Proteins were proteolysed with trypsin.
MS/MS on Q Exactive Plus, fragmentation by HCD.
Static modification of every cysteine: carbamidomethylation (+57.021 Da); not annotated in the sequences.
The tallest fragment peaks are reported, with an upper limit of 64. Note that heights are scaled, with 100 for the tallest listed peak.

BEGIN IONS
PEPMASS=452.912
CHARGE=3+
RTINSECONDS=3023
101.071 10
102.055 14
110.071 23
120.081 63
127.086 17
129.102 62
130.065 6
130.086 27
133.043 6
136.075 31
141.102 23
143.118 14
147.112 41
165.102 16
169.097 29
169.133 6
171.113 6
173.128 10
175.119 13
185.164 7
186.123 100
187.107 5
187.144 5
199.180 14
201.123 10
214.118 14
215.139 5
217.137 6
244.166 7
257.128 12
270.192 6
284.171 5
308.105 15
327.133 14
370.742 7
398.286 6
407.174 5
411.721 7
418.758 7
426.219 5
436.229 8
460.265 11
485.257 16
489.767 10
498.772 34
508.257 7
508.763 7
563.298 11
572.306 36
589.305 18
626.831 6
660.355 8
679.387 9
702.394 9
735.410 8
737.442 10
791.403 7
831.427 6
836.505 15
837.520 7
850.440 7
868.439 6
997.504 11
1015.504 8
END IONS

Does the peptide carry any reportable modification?
No.

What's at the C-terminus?
Residue: lysine (K).

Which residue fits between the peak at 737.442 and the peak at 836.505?
Measured gap 99.063 versus residue mass 99.068: a match to valine (V).

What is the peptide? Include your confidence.
NVFCVIRSPHK (prob. 99%)

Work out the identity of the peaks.
147.11 = y1 +K; 284.17 = y2 +H; 737.44 = y6; 836.51 = y7 +V; 418.76 = y7^2; 498.77 = y8^2 +C; 572.31 = y9^2 +F; 214.12 = b2 +NV; 129.10 = y1-18; 130.09 = y1-17; 489.77 = y8-18^2; 563.30 = y9-18^2; 436.23 = b7-18^2; 186.12 = a2; 270.19 = int. IR; 308.11 = int. FC; 407.17 = int. VFC; 110.07 = imm. H; 120.08 = imm. F; 133.04 = imm. C(cam)

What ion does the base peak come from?
m/z 186.123 is labelled a2, which refers to the first 2 residues (NV), charge 1+, minus CO.

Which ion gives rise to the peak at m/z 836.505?
The ion y7 gives the peak at m/z 836.505; it corresponds to the last 7 residues (VIRSPHK), charge 1+.